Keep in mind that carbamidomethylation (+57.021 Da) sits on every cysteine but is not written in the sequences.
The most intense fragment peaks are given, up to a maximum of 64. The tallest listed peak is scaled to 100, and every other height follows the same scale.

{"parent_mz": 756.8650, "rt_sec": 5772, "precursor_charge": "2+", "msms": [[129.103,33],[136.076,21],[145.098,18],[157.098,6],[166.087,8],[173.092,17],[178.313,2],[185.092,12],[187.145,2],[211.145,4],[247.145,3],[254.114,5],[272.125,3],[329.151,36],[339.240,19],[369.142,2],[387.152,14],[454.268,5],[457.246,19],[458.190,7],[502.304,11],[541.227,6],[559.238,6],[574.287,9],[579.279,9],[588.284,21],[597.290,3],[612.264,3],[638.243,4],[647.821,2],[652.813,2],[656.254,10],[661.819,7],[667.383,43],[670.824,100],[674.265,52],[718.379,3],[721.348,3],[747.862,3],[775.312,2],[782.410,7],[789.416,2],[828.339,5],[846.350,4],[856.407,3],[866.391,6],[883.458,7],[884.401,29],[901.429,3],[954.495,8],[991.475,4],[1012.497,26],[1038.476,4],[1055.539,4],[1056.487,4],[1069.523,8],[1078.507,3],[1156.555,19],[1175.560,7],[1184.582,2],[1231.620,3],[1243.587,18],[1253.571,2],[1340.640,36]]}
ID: ATPSSN(deam)ATDPLKYF
ID confidence: confident, 99%
Modifications: deamidation on N6; Formula: C68H101N15O24; Error: +0.7 ppm; Share of listed intensity explained: 66%; Bond coverage: 12 of 13; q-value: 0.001; Source protein: Uromodulin (UMOD, P07911); Species: Homo sapiens; Observed mass: 1511.715 Da; Stretches of unproven order: P10-L11
Ions assigned:
- y1, 166.087
- y2, 329.151
- y3, 457.246
- y5, 667.383
- y6, 782.410
- y7, 883.458
- y8, 954.495
- y9, 1069.523
- y10, 1156.555
- y11, 1243.587
- y12, 1340.640
- y12++, 670.824
- y13++, 721.348
- b2, 173.092
- b6, 559.238
- b9, 846.350
- b11, 1056.487
- b12, 1184.582
- y12-H2O++, 661.819
- b6-H2O, 541.227
- b7-H2O, 612.264
- b9-H2O, 828.339
- b11-H2O, 1038.476
- a2, 145.098
- precursor-H2O++, 747.862
- int(PS-CO), 157.098
- int(PS), 185.092
- int(PL), 211.145
- int(PSS-H2O), 254.114
- int(PSS), 272.125
- int(PLK), 339.240
- int(PSSN(deam)), 387.152
- int(DPLK), 454.268
- int(PSSN(deam)A), 458.190
- int(PLKY), 502.304
- immonium Y, 136.076

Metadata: Origin (species): Homo sapiens. Immunoprecipitation with anti-THP+EHP antibody; urea denaturation, TCEP reduction, chloroacetamide alkylation, PNGase F deglycosylation, trypsin/LysC or chymotrypsin digestion, C18 cleanup; Orbitrap Fusion Lumos (CID or EThcD) or Exploris 480 with FAIMS. Conditions of this sample: method: Orbitrap Fusion Lumos, chymotrypsin digest, EThcD. Protease used: chymotrypsin. The peptide ions were fragmented by HCD.